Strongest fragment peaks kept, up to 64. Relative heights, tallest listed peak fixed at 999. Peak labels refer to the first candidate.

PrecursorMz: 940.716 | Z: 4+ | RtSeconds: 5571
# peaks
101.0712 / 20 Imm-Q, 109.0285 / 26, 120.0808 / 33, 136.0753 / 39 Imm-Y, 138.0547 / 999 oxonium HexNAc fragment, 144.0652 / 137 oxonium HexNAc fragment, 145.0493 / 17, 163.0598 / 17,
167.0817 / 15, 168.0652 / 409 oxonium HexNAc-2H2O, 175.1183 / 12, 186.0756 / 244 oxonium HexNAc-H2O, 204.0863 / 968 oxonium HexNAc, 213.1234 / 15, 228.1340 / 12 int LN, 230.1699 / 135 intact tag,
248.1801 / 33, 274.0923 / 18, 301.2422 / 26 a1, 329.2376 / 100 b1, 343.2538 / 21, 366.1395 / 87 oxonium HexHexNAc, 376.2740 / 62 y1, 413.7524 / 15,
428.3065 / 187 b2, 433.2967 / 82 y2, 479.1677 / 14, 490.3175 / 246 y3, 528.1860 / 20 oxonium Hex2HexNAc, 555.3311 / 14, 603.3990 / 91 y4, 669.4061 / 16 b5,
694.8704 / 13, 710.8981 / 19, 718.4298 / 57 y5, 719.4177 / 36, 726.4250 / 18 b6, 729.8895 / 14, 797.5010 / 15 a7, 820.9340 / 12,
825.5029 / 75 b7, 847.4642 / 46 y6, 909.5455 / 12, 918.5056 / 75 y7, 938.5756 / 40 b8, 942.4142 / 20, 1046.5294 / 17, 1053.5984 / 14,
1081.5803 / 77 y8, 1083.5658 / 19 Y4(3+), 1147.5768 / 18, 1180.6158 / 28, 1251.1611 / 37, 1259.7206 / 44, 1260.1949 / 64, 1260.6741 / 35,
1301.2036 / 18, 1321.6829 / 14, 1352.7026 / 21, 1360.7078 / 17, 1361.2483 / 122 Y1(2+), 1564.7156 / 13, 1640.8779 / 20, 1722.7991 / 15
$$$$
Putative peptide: (tmt)-VVPGSGVLNGTQVYAEDLGGK(tmt) with an N-glycan of about 1241 Da, composition not settled, probability 0.90

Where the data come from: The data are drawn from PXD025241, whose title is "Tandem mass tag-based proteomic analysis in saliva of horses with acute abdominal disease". Taxonomy: Equus caballus. The peptides result from digestion with trypsin. Note that the instrument was Q Exactive Plus.